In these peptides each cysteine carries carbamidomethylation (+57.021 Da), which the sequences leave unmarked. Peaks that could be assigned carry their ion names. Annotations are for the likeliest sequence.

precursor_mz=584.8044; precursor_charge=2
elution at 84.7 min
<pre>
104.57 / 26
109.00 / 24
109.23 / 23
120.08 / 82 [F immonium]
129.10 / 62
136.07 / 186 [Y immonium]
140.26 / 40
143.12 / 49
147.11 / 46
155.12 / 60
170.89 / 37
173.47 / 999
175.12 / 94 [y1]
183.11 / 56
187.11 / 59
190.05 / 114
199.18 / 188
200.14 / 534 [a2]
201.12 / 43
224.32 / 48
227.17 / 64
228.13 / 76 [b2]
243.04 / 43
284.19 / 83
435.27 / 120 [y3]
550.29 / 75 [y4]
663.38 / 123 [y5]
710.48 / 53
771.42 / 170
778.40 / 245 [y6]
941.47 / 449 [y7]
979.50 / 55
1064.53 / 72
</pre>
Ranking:
1. NLYDIDFLR	0.99
Mods: none; Elemental formula: C54H81N13O16; Calculated monoisotopic mass: 1167.5924 Da; Cleavages seen: 6 of 8; Order not shown by the fragments: N1-L2, F7-L8

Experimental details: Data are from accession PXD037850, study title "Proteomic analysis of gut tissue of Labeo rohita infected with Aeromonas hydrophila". organism=Labeo rohita. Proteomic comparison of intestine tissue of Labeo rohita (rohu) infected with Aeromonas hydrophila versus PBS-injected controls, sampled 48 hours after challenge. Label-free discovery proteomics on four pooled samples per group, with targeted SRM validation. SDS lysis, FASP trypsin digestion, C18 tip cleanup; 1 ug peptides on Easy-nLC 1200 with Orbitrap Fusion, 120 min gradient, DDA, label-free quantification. Sample details: material: intestine tissue; treatment: vehicle (PBS injection); time: 48 hours post infection. Protein digestion was performed with trypsin. Precursors were fragmented using HCD; instrument: Orbitrap Fusion.